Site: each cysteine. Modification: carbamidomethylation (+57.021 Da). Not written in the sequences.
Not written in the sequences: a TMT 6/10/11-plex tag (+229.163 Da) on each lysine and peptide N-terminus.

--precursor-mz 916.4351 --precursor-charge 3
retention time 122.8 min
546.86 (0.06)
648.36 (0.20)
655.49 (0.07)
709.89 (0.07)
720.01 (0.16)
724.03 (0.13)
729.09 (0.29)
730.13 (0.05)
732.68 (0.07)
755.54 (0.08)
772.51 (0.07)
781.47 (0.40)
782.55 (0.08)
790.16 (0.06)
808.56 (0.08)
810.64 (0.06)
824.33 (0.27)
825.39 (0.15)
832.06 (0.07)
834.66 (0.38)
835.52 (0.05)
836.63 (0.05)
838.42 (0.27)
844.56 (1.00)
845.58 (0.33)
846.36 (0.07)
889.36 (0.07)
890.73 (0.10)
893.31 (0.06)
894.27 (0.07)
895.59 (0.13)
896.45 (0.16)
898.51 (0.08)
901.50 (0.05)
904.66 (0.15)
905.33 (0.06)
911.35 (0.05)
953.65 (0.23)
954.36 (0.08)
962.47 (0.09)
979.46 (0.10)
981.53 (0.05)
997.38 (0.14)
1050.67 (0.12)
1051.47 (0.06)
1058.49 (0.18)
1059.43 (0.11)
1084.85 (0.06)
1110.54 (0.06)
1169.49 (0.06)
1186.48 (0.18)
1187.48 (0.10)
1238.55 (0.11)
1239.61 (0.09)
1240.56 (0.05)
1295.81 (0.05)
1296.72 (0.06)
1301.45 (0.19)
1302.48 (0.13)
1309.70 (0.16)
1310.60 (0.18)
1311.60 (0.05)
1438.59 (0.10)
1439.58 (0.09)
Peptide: AMTDTFTLQAHDQFSPFSSSSGR, 0.99
Chemical formula: C116[13C]4H180N31[15N]O40S
Theoretical neutral mass: 2746.2860 Da
From protein: Methylcrotonoyl-CoA carboxylase subunit alpha, mitochondrial (MCCC1, Q96RQ3)
Position in protein: 521-543
Neutral mass: 2746.283 Da
Order taken from the database: A1-D4, T5-F6, P16-R23
Peak assignments: 648.36: b4 | 720.01: y13++ | 724.03: b11++ | 755.54: y14++ | 781.47: b12++ | 824.33: y8 | 825.39: y8 isotope | 893.31: y9-H2O | 894.27: y9-NH3 | 896.45: b6 | 911.35: y9 | 953.65: b15-H2O++ | 962.47: b15++ | 979.46: b7-H2O | 997.38: b7 | 1050.67: y19++ | 1058.49: y10 | 1059.43: y10 isotope | 1110.54: b8 | 1169.49: y11-NH3 | 1186.48: y11 | 1187.48: y11 isotope | 1238.55: b9 | 1239.61: b9 isotope | 1301.45: y12 | 1302.48: y12 isotope | 1309.70: b10 | 1438.59: y13 | 1439.58: y13 isotope

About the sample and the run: The sample was obtained from Homo sapiens. The proteins were cleaved with trypsin. The technique used to fragment the peptides was CID. Fragment tolerance: 0.5 m/z.